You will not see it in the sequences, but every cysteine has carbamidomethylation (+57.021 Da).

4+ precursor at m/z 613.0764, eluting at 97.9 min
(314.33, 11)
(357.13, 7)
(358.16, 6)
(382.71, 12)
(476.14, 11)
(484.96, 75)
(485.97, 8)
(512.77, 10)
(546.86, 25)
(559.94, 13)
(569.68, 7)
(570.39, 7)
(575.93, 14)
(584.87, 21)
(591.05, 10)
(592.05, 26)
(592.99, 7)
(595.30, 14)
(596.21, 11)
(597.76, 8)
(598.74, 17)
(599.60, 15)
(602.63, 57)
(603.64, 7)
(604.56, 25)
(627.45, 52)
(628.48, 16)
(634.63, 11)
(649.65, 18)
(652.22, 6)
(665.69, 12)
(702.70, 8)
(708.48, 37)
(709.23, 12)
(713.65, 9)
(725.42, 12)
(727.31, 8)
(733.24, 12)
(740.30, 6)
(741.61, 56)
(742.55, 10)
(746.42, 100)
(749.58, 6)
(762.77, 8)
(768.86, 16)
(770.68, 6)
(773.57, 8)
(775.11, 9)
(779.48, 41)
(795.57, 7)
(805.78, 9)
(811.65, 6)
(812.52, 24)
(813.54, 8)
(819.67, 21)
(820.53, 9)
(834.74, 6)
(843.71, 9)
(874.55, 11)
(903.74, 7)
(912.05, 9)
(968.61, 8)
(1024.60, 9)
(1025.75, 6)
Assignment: (+43.01)-AVIERISPDKDVDGFHPLNVGK, 80%
Observed mass: 2448.276 Da
Assigned peaks:
- 746.42: y(20) 3+ or y(7)-H2O
- 484.96: y(9) 2+
- 741.61: b(13) 2+
- 627.45: y(6)
- 779.48: y(21) 3+
- 708.48: y(19) 3+ or b(6)-NH3
- 592.05: y(11) 2+
- 546.86: y(15) 3+
- 812.52: b(7)
- 819.67: y(15) 2+
- 649.65: y(12) 2+
- 628.48: y(6) isotope
- 575.93: y(16) 3+
- 595.30: b(5)-NH3
- 725.42: b(6)
- 665.69: y(18) 3+
- 314.33: y(6) 2+
- 634.63: b(11) 2+
- 512.77: b(9) 2+
- 912.05: b(16) 2+
- 843.71: b(15) 2+
- 1024.60: b(9)
- 713.65: y(13) 2+
- 813.54: b(7) isotope
- 968.61: y(9)
- 795.57: b(7)-NH3
- 1025.75: b(9) isotope

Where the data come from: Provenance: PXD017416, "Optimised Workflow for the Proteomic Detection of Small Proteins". The biological material was derived from Bacillus subtilis subsp. subtilis str. 168. Conditions of this sample: strain: 168 trp+; material: cells; extract: Lys-C digest; method: LTQ Orbitrap Elite, CID. The peptide ions were fragmented by CID. Fragment tolerance: 0.5 m/z.